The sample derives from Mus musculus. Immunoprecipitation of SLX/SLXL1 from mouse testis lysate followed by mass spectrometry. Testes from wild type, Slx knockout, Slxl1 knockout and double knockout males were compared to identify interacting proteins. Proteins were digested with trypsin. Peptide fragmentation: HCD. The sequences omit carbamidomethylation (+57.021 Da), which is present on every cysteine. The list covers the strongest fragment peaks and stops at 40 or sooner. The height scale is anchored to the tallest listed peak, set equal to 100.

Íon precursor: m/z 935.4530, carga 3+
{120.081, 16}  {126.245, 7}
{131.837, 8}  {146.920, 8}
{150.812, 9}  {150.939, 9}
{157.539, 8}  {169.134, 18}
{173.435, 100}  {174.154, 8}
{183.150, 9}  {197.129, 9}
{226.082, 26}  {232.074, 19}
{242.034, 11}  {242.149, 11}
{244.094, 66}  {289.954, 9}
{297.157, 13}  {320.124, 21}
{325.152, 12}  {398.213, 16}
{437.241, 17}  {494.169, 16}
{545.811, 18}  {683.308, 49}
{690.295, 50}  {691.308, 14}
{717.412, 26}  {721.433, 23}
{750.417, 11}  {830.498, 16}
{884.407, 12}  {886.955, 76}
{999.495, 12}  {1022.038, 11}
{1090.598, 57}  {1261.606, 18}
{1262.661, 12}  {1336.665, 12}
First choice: ENVPVACFDPPLEMDPTGNPIIHNK [fairly high, 90%]
Chemical formula: C123H190N32O39S2
Precursor mass error: +2.2 ppm
Cleavages seen: 6 of 24
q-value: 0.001
Species: Mus musculus
Residues whose order the peaks leave open: E1-N2, V3-D9, P10-E13, M14-D15, P16-N19, P20-I22, H23-K25
Ion assignments: 398.213 -> y3, 721.433 -> y6, 1090.598 -> y10, 1336.665 -> y12, 886.955 -> y16(2+), 244.094 -> b2, 226.082 -> b2-18, 325.152 -> b3-18, 437.241 -> PPLE internal, 494.169 -> ACFD internal, 683.308 -> PPLEMD internal, 120.081 -> immonium F